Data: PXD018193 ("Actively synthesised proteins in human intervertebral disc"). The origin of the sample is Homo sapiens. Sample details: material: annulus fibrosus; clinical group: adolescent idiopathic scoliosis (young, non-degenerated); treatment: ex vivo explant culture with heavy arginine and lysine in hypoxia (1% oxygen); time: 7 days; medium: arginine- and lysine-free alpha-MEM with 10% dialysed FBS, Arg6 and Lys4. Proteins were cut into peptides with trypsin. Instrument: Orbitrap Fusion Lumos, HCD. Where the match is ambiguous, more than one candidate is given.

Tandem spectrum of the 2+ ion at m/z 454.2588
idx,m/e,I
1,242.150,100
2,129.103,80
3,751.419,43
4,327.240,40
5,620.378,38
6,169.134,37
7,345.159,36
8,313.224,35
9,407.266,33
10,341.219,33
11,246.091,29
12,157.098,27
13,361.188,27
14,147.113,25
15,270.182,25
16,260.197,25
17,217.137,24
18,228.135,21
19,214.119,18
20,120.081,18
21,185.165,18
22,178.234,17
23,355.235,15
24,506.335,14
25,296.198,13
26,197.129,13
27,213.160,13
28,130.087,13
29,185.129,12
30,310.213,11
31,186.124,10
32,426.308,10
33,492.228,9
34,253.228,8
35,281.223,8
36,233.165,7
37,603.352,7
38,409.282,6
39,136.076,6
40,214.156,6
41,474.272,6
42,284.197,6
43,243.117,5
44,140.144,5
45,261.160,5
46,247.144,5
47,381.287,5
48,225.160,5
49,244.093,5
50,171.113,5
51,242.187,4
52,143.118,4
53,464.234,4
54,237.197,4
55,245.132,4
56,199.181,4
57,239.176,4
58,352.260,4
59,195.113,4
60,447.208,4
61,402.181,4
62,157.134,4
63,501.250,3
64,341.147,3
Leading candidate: [+43.0058]-LMNVFLK (90%)
Modified residues: carbamylation on the N-terminus; Molecular formula: C42H70N10O10S; Theoretical neutral mass: 906.4997 Da; Error: +3.7 ppm; Intensity explained: 40%; Backbone bonds with an ion: 6 of 6; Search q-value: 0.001; Neutral mass: 906.503 Da
Matched peaks: {"147.113": "y1", "260.197": "y2", "407.266": "y3", "506.335": "y4", "620.378": "y5", "751.419": "y6", "157.098": "b1", "402.181": "b3", "501.250": "b4", "130.087": "y1-NH3", "242.187": "y2-H2O", "603.352": "y5-NH3", "129.103": "a1", "345.159": "internal MNV", "361.188": "internal NVF", "474.272": "internal NVFL", "492.228": "internal MNVF", "120.081": "imm. F"}